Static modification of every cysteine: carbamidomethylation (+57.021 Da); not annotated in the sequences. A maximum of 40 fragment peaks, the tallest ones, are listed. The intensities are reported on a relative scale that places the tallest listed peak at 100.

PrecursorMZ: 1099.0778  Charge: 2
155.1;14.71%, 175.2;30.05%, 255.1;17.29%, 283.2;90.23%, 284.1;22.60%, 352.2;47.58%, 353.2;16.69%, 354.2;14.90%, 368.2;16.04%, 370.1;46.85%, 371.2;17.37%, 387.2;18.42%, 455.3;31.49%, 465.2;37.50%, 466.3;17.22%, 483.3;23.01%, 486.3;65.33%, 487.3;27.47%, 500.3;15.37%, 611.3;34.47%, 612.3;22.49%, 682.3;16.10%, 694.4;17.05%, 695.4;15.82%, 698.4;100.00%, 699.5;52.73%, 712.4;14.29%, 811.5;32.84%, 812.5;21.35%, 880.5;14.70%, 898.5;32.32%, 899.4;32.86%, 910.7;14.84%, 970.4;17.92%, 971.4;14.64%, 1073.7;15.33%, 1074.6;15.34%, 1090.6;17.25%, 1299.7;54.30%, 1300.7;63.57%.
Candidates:
1) PGQSIQTGEPEYVIPDVLVR: near certain, 99%
PTMs: none
Molecular formula: C98H157N25O32
Calculated mass: 2196.1426 Da
Error: -0.7 ppm
Intensity explained: 72%
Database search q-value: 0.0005
Neutral mass: 2196.141 Da
Order taken from the database: P1-G2, G8-E9, P10-E11, P15-D16, L18-V19
Peak labels: b2 at 155.1, y1 at 175.2, a3 at 255.1, b3 at 283.2, b4-H2O at 352.2, b4 at 370.1, y3 at 387.2, a5 at 455.3, b5-H2O at 465.2, b5 at 483.3, y4 at 486.3, y4 M+1 at 487.3, b6 at 611.3, b7-H2O at 694.4, y6 at 698.4, y6 M+1 at 699.5, b7 at 712.4, y7 at 811.5, y7 M+1 at 812.5, b9-H2O at 880.5, b9 at 898.5, y8 at 910.7, y9 at 1073.7, y11 at 1299.7

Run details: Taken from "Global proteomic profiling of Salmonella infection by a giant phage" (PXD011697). Sample conditions: organism: Salmonella enterica serovar Typhimurium; material: cells; medium: M9CA medium with glucose. For digestion, trypsin was used. For these measurements the instrument was Orbitrap Fusion Lumos. Low-resolution MS/MS; allow 0.5 m/z on fragment masses.